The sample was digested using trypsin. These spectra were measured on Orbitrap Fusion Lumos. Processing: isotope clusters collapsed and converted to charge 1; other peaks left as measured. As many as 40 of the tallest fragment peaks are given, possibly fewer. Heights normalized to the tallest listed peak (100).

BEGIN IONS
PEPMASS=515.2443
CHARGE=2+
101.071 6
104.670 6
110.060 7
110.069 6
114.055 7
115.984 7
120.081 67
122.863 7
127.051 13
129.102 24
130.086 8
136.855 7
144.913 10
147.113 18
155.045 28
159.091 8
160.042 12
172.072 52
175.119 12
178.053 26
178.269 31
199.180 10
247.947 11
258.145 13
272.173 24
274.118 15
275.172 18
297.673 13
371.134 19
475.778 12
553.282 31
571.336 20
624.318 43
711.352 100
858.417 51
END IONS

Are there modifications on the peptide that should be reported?
No modifications to list.

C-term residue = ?
K, that is, lysine.

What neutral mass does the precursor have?
It is 1028.474 Da, since (m/z − 1.00728) × 2 gives that value.

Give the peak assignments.
y1 = 147.113; y2 = 275.172; y4 = 553.282; y5 = 624.318; y6 = 711.352; y7 = 858.417; b2 = 172.072; y1-H2O = 129.102; y1-NH3 = 130.086; y2-NH3 = 258.145; b2-NH3 = 155.045; imm(Q) = 101.071; imm(F) = 120.081

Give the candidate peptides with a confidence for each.
- GNFSAFMQK (confidence 0.99)

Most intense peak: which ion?
The signal at m/z 711.352 is annotated y6: the last 6 residues (SAFMQK), charge 1+.

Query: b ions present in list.
b2.